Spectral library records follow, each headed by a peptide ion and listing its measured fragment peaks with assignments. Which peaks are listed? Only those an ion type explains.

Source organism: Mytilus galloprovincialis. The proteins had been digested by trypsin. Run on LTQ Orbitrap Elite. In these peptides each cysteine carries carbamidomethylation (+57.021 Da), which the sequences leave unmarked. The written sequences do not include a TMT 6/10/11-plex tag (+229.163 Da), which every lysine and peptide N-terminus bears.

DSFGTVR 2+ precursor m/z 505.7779
[112.087 68] "immonium R-NH3",
[120.081 369] "immonium F",
[158.092 287] "y1-NH3",
[175.119 999] "y1",
[230.170 444] "cleaved tag",
[257.161 198] "y2-NH3",
[274.188 107] "y2",
[292.129 66] "int SFG",
[306.144 56] "int FGT",
[345.197 204] "b1",
[404.234 125] "a2",
[415.229 57] "y4-NH3",
[432.230 436] "b2",
[432.255 78] "y4",
[551.303 236] "a3",
[579.295 249] "b3",
[608.323 69] "a4",
[636.318 742] "b4",
[648.345 66] "y6-H2O",
[666.357 754] "y6",
[709.371 497] "a5",
[719.356 239] "b5-H2O",
[737.366 376] "b5",
[1010.549 164] "precursor"
Probability: 98%

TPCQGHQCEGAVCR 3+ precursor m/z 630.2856
[101.070 89] "immonium Q",
[110.071 999] "immonium H",
[133.043 124] "immonium C(cam)",
[158.092 68] "y1-NH3",
[167.093 131] "int GH-CO",
[175.119 158] "y1",
[195.087 62] "int GH",
[230.095 72] "int PC-CO",
[230.170 237] "cleaved tag",
[258.091 102] "int PC",
[303.224 98] "a1",
[318.123 205] "y2-NH3",
[331.217 309] "b1",
[335.149 96] "y2",
[347.100 66] "int CEG",
[418.137 59] "int QCE",
[505.254 44] "y4",
[560.304 160] "a3",
[562.276 272] "y5",
[588.300 169] "b3",
[688.367 120] "a4",
[691.319 179] "y6",
[716.360 242] "b4",
[745.382 36] "a5",
[773.380 351] "b5",
[851.350 343] "y7",
[962.379 176] "y8-NH3",
[979.403 306] "y8",
[1116.461 40] "y9",
[1173.477 48] "y10"
Probability: 99%

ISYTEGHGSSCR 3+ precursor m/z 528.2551
[102.055 90] "immonium E",
[110.071 999] "immonium H",
[112.087 28] "immonium R-NH3",
[133.043 66] "immonium C(cam)",
[136.076 275] "immonium Y",
[158.092 57] "y1-NH3",
[167.093 146] "int GH-CO",
[175.119 143] "y1",
[195.088 161] "int GH",
[230.170 415] "cleaved tag",
[248.069 38] "int SC",
[315.259 143] "a1",
[318.123 92] "y2-NH3",
[343.254 209] "b1",
[352.150 37] "y6(2+)",
[402.291 39] "a2",
[405.155 52] "y3-NH3",
[412.275 59] "b2-H2O",
[422.181 48] "y3",
[430.286 479] "b2",
[509.213 128] "y4",
[548.224 51] "y5-H2O",
[549.210 31] "y5-NH3",
[565.355 184] "a3",
[566.236 792] "y5",
[575.339 41] "b3-H2O",
[593.350 289] "b3",
[666.404 79] "a4",
[676.386 121] "b4-H2O",
[694.398 180] "b4",
[703.293 82] "y6",
[760.314 136] "y7",
[795.446 89] "a5",
[823.439 160] "b5",
[871.345 26] "y8-H2O",
[880.461 159] "b6",
[889.361 71] "y8",
[990.402 69] "y9",
[1240.496 40] "y11"
Probability: 99%